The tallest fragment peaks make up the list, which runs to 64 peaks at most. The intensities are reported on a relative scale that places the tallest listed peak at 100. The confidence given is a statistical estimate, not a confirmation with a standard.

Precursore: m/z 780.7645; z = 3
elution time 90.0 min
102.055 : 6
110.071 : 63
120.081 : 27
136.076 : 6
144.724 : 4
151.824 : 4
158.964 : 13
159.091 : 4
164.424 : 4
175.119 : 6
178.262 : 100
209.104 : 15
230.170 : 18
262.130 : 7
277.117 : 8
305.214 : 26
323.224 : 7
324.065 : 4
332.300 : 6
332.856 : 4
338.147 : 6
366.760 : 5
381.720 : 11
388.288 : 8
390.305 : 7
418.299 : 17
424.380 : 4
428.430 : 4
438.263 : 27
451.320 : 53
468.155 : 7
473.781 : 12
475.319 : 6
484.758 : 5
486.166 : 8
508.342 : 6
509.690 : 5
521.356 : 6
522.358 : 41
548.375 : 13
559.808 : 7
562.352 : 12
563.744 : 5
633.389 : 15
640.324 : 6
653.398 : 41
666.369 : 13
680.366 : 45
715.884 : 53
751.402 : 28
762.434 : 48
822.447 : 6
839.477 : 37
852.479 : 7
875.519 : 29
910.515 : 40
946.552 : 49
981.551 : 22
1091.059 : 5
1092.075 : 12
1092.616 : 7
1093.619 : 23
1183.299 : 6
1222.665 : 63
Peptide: (+304.21)-IGSAELAFEHAAWMAK(+304.21) (confidence 99%)
Mods: a TMTpro tag on the N-terminus and a TMTpro tag on K16
Elemental formula: C95[13C]14H168N22[15N]4O28S
Calculated mass: 2339.2593 Da
Mass error: +5.3 ppm
Backbone bonds with an ion: 15 of 15
Protein: Trafficking protein particle complex subunit 11 (Trappc11, B2RXC1)
Location: 306-321
Stretches of unproven order: none
Ions assigned: y1 451.320 | y2 522.358 | y3 653.398 | y4 839.477 | y5 910.515 | y6 981.551 | y7 2+ 559.808 | b1 418.299 | b2 475.319 | b3 562.352 | b4 633.389 | b5 762.434 | b6 875.519 | b7 946.552 | b8 1093.619 | b9 1222.665 | b10 2+ 680.366 | b11 2+ 715.884 | b12 2+ 751.402 | y4-NH3 822.447 | a1 390.305 | int. HA 209.104 | int. FE 277.117 | int. EHA 338.147 | imm(E) 102.055 | imm(H) 110.071 | imm(F) 120.081 | imm(W) 159.091 | whole tag 305.214

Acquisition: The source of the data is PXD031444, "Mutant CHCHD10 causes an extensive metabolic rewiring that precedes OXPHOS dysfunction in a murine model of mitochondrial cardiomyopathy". The sample under study is from Mus musculus. Experimental condition: material: heart. The protease used was trypsin. Acquisition details: instrument Orbitrap Fusion Lumos, fragmentation HCD.